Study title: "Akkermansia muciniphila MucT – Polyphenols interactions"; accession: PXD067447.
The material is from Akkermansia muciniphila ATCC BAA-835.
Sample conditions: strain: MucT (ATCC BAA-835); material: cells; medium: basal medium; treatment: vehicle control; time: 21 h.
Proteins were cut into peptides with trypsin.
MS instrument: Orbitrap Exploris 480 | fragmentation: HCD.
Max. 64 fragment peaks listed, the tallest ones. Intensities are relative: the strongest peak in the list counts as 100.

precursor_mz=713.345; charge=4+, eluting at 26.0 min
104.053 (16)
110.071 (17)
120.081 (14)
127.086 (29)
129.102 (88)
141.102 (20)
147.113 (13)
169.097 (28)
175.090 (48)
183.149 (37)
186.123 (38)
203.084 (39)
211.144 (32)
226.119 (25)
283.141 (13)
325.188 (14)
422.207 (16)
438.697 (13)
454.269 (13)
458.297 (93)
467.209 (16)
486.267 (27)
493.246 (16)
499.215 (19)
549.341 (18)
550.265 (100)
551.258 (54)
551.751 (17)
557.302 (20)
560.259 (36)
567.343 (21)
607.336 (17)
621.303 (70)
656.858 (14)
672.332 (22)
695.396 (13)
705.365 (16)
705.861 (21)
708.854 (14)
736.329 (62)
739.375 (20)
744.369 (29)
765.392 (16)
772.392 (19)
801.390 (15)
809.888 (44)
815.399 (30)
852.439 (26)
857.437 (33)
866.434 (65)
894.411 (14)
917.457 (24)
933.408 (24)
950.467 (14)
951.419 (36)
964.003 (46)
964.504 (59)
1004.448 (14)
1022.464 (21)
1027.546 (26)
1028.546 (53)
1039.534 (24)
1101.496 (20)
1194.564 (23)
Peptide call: AMADANKIKWQTEMLPAGGTDAGAM(ox)QK, confident
Calculated monoisotopic mass: 2849.3510 Da
Share of listed intensity explained: 60%
Cleavages seen: 13 of 26
Protein match: Peptidase M42 family protein (Amuc_0867, B2UQG5)
Species: Akkermansia muciniphila
Precursor neutral mass: 2849.351 Da
Residues the ladder does not order: A1-M2, A3-I8, K9-E13, G18-T20, M25-Q26
Peak annotations: y1 (147.113), y3 (422.207), y4 (493.246), y5 (550.265), y6 (621.303), y7 (736.329), y10 (951.419), y11 (1022.464), y12^2 (560.259), b2 (203.084), b8 (815.399), b13^2 (744.369), b14^2 (809.888), b15^2 (866.434), b17^2 (950.467), y1-18 (129.102), y5-64 (486.267), y6-64 (557.302), y7-64 (672.332), y9-18^2 (438.697), y10-18 (933.408), y10-18^2 (467.209), y11-18 (1004.448), y12-18 (1101.496), y12-18^2 (551.258), y12-17^2 (551.751), a2 (175.090), internal-PA-28 (141.102), internal-PA (169.097), internal-LP-28 (183.149), internal-LP (211.144), internal-PAG (226.119), internal-PAGG (283.141), internal-PAGGTD (499.215), immonium M (104.053)